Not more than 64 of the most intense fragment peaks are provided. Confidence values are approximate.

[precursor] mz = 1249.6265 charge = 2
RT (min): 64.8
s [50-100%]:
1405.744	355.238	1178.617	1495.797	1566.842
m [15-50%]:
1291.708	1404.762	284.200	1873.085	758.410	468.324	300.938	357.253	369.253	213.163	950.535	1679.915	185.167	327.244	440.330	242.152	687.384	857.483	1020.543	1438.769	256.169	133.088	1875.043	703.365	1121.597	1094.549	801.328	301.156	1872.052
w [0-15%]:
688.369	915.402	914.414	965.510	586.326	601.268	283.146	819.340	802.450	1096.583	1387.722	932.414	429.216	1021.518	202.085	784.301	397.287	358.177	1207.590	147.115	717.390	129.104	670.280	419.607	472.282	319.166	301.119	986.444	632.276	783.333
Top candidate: NSVGAGDSMIAGFIGTYVATNDPIK
Confidence: 0.90
Modified residues: none
Monoisotopic mass: 2497.2159 Da
Precursor mass error: +9.0 ppm
Intensity explained: 47%
Bond coverage: 20 of 24
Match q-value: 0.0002
Protein match: Tagatose-6-phosphate kinase (pfkB, A0AAW9JNJ3)
Location: 243-267
Measured neutral mass: 2497.238 Da
Residues whose order the peaks leave open: N1-S2, G6-D7, S8-M9, P23-I24
Fragment ions: 1178.617 [y11], 1495.797 [y14], 1566.842 [y15], 1291.708 [y12], 758.410 [y7], 357.253 [y3], 1679.915 [y16], 242.152 [int(IAG)], 687.384 [y6], 857.483 [y8], 1020.543 [y9], 1438.769 [y13], 1121.597 [y10], 801.328 [b9-H2O], 301.156 [b3], 915.402 [b10-NH3], 914.414 [b10-H2O], 586.326 [y5], 601.268 [b7], 283.146 [b3-H2O], 819.340 [b9], 932.414 [b10], 429.216 [b5], 202.085 [b2], 358.177 [b4], 147.115 [y1], 129.104 [y1-H2O], 670.280 [b8-H2O], 472.282 [y4], 301.119 [int(GAGD)], 986.444 [b11-NH3]

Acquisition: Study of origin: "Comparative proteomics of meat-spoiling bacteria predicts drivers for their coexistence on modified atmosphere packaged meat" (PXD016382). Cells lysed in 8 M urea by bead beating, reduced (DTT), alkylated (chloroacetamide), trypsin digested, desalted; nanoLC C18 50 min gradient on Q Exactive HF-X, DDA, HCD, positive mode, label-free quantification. Sample details: material: bacterial cells; medium: meat simulation medium; time: exponential growth phase. The peptides come from proteins digested with trypsin. How were the spectra acquired? On Q Exactive HF-X, using HCD.